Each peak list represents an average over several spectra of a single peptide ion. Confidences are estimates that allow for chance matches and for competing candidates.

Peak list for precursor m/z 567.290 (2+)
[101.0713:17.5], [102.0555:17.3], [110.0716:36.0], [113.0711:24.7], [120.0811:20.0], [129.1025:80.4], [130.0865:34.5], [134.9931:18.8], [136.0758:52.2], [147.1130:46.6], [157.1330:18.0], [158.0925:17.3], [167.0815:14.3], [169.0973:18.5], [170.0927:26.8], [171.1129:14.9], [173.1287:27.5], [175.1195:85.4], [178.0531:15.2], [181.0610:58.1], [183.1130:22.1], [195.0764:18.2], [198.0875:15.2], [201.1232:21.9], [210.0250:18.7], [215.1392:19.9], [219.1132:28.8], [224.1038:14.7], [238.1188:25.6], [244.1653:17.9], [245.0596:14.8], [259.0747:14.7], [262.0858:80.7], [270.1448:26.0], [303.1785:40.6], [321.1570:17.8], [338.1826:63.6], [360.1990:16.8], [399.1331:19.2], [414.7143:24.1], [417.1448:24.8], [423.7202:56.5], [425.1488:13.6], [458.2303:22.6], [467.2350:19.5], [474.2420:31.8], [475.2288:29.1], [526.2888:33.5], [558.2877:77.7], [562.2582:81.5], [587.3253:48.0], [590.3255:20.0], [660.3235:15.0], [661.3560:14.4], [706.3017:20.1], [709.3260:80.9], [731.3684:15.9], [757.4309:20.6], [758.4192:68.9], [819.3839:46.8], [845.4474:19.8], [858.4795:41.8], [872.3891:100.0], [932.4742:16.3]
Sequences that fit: {"QM[Oxidation]TGLLNGQR": "99%"}
PTMs: oxidation on M2
Formula: C45H80N16O16S
Intensity explained: 21%
Source protein: Ras-like GTPase YcjX (ycjX, P76046)
Residues: 155-164
What each peak is: 101.07 a1, 158.09 y1-NH3, 175.12 y1, 259.07 b2-NH3, 303.18 y2, 360.20 y3, 417.14 b4-NH3, 474.24 y4, 558.29 prec-H2O++, 587.33 y5, 757.43 y7, 858.48 y8

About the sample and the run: Sample source (organism): Escherichia coli. Fragmentation used: HCD.